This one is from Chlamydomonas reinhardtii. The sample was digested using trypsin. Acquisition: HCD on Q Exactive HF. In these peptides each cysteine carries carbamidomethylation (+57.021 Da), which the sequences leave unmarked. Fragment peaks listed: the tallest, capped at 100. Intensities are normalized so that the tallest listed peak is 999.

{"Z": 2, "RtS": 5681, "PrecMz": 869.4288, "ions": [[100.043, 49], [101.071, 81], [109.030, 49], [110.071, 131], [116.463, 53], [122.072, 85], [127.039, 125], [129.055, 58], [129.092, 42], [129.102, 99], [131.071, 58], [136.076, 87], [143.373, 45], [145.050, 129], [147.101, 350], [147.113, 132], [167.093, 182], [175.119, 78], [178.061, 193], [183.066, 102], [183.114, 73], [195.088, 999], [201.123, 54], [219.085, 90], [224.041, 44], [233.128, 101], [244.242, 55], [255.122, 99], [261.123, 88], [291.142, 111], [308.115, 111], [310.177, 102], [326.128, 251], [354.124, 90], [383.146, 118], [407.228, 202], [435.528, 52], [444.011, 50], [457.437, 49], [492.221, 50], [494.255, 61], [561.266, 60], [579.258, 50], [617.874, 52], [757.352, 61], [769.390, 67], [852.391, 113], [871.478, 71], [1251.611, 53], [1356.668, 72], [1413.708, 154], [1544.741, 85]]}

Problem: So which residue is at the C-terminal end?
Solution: Lysine, symbol K.

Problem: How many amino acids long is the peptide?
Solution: It contains 15 residues.

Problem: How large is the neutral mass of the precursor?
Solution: 1736.843 Da, found by subtracting 1.00728 from the m/z and multiplying the difference by 2.

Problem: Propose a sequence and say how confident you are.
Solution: GHMGPVYQVQFSPYK
Conf.: 99%
Alternatives: none

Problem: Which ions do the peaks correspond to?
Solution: 147.113 -> y1; 310.177 -> y2; 407.228 -> y3; 494.255 -> y4; 769.390 -> y6; 195.088 -> b2; 326.128 -> b3; 383.146 -> b4; 129.102 -> y1-H2O; 308.115 -> b3-H2O; 561.266 -> b6-H2O; 852.391 -> b8-H2O; 167.093 -> a2; 233.128 -> internal PY-CO; 261.123 -> internal PY; 101.071 -> immonium Q; 110.071 -> immonium H; 136.076 -> immonium Y

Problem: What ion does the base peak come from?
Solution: The m/z 195.088 peak is b2, meaning the first 2 residues (GH), charge 1+.

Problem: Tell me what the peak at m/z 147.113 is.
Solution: The ion y1 accounts for m/z 147.113: the last residue (K), charge 1+.

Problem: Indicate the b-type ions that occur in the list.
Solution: b2, b3 and b4.

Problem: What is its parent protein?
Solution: Dynein axonemal intermediate chain 4 (BOP5, Q5XPS1), residues 903 to 917.